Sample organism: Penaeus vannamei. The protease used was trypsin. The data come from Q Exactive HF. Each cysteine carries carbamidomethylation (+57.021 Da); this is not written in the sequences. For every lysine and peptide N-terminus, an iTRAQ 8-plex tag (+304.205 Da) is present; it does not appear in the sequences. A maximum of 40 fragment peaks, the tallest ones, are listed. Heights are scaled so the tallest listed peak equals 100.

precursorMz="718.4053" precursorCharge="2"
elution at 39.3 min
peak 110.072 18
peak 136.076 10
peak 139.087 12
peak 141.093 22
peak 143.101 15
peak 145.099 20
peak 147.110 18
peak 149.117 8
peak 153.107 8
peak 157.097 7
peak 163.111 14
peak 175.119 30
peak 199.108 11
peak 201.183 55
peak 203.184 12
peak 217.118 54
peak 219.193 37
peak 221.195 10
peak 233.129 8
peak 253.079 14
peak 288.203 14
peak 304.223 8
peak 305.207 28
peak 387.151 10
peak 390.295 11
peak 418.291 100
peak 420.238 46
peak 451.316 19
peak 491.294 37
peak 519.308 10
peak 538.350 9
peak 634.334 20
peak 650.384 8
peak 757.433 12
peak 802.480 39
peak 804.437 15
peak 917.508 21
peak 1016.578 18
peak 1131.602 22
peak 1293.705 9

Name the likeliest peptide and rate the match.
DVN[Deamidated]SVQSLLR, 99%

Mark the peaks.
| m/z | ion |
|---|---|
| 175.119 | y1 |
| 288.203 | y2 |
| 802.480 | y7 |
| 917.508 | y8 |
| 1016.578 | y9 |
| 420.238 | b1 |
| 519.308 | b2 |
| 634.334 | b3 |

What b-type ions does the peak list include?
b1, b2 and b3.

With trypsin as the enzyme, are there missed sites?
It has none.